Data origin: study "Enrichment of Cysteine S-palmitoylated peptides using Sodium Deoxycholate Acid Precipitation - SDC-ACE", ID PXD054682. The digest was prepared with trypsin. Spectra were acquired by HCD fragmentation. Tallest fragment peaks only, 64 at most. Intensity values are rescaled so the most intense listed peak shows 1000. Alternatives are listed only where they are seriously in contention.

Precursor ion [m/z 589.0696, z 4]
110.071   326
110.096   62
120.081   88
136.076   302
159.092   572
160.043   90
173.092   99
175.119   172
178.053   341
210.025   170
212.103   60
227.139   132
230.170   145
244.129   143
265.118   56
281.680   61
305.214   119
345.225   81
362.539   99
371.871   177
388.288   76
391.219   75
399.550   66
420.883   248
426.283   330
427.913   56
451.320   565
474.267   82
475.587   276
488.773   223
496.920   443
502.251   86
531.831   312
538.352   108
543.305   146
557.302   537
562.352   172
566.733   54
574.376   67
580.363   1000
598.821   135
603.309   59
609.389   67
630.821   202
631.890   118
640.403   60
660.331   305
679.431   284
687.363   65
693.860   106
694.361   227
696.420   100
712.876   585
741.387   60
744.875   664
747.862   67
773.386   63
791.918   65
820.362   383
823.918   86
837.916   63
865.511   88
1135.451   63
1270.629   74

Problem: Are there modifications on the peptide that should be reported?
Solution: Yes. Modification list: a TMTpro tag on K2, oxidation on M7 and a TMTpro tag on K13.

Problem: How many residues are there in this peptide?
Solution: The peptide has 13 residues.

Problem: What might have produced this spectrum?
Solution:
  RK[+304.2071]EEEHM[+15.9949]IDWVEK[+304.2071] 0.99

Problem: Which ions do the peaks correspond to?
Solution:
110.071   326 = imm(H)
110.096   62 = none
120.081   88 = none
136.076   302 = none
159.092   572 = imm(W)
160.043   90 = none
173.092   99 = none
175.119   172 = none
178.053   341 = none
210.025   170 = none
212.103   60 = none
227.139   132 = none
230.170   145 = none
244.129   143 = none
265.118   56 = none
281.680   61 = y(2)-H2O 2+
305.214   119 = whole tag
345.225   81 = none
362.539   99 = none
371.871   177 = b(6) 3+
388.288   76 = none
391.219   75 = none
399.550   66 = none
420.883   248 = b(7) 3+
426.283   330 = none
427.913   56 = none
451.320   565 = y(1)
474.267   82 = none
475.587   276 = none
488.773   223 = b(5) 2+
496.920   443 = b(9) 3+
502.251   86 = none
531.831   312 = none
538.352   108 = none
543.305   146 = none
557.302   537 = b(6) 2+
562.352   172 = y(2)-H2O
566.733   54 = none
574.376   67 = none
580.363   1000 = y(2)
598.821   135 = none
603.309   59 = none
609.389   67 = none
630.821   202 = b(7) 2+
631.890   118 = none
640.403   60 = none
660.331   305 = none
679.431   284 = y(3)
687.363   65 = b(8) 2+
693.860   106 = none
694.361   227 = none
696.420   100 = none
712.876   585 = none
741.387   60 = none
744.875   664 = b(9) 2+
747.862   67 = none
773.386   63 = none
791.918   65 = none
820.362   383 = none
823.918   86 = none
837.916   63 = b(10) 2+
865.511   88 = y(4)
1135.451   63 = none
1270.629   74 = none